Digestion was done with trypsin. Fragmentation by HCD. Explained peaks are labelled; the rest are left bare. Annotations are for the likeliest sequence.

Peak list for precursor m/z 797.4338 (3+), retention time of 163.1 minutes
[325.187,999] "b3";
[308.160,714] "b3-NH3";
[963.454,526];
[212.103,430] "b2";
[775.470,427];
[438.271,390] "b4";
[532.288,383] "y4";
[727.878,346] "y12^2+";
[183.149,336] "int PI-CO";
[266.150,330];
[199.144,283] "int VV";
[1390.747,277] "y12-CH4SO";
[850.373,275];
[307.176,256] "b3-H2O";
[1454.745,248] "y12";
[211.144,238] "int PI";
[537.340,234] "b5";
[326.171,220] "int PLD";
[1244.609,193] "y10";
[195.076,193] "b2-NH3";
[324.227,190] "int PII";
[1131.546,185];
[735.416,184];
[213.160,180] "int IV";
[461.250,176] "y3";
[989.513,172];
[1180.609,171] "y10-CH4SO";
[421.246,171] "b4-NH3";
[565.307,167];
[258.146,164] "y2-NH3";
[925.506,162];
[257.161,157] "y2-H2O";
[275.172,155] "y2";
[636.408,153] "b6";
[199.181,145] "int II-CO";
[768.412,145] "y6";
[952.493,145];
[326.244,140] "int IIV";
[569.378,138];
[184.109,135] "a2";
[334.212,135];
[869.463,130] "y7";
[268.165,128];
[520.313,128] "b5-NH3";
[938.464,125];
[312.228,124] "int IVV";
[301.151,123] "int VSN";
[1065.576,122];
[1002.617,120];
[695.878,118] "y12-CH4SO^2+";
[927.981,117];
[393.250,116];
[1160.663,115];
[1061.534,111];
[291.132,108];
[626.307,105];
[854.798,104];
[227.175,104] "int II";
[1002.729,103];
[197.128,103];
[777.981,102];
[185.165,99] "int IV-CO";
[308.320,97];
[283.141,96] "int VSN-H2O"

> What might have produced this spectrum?
NPIIVVVSNPLDIM[+15.9949]THVAWQK
Probability correct: 99%

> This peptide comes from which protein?
Malate dehydrogenase (mdh, P80039), residues 111 to 131.

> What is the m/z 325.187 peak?
What appears at m/z 325.187 is b3, namely the first 3 residues (NPI), charge 1+.

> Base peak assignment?
The peak at m/z 325.187 belongs to b3, i.e. the first 3 residues (NPI), charge 1+.

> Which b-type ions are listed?
b2, b3, b4, b5 and b6.